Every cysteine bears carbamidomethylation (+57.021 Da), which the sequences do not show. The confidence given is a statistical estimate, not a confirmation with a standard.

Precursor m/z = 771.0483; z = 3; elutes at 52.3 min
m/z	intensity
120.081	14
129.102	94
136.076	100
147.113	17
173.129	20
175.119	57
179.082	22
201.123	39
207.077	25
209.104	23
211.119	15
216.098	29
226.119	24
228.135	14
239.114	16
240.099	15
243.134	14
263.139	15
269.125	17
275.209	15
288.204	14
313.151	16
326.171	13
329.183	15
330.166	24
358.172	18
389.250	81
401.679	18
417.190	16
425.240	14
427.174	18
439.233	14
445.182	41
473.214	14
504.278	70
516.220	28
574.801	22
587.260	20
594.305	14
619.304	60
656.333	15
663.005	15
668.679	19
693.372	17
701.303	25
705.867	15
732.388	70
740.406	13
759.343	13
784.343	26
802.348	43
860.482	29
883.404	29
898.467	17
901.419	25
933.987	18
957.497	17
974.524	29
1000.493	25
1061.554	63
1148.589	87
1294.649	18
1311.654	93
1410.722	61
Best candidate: (carb)-YTHAANTVVYSSNKIDDTIR - 0.99
Elemental formula: C99H155N29O35; Theoretical neutral mass: 2310.1240 Da; Precursor mass error: -0.4 ppm; Matched intensity: 80%; Backbone bonds with an ion: 19 of 19; Neutral mass: 2310.123 Da
Fragment matches:
Imm-Y 136.076
internal TV-CO 173.129
y1+ 175.119
a1+ 179.082
internal TV 201.123
b1+ 207.077
internal HA 209.104
internal TH-CO 211.119
internal NT 216.098
internal TH 239.114
internal VY 263.139
y2+ 288.204
internal DTI 330.166
internal AANT 358.172
y3+ 389.250
b7++ 401.679
a3+ 417.190
b3-H2O+ 427.174
b3+ 445.182
y4+ 504.278
b4+ 516.220
y10++ 574.801
b5+ 587.260
y5+ 619.304
y11++ 656.333
y18+++ 668.679
b6+ 701.303
y12++ 705.867
y6+ 732.388
b7-H2O+ 784.343
b7+ 802.348
y7+ 860.482
b8-H2O+ 883.404
y16++ 898.467
b8+ 901.419
y17++ 933.987
y8-NH3+ 957.497
y8+ 974.524
b9+ 1000.493
y9+ 1061.554
y10+ 1148.589
y11-NH3+ 1294.649
y11+ 1311.654
y12+ 1410.722

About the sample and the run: The sample analysed here came from Homo sapiens. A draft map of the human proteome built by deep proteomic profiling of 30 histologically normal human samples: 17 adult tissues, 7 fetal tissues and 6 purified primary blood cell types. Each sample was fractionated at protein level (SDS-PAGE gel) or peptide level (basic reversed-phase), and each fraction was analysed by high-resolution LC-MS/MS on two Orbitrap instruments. Sample details: clinical group: histologically normal; time: fetal; material: ovary; extract: basic reversed-phase peptide fractionation; method: basic reversed-phase fractionation, LTQ Orbitrap Elite; fraction: 08. Enzyme: trypsin. Tandem mass spectra were obtained by HCD.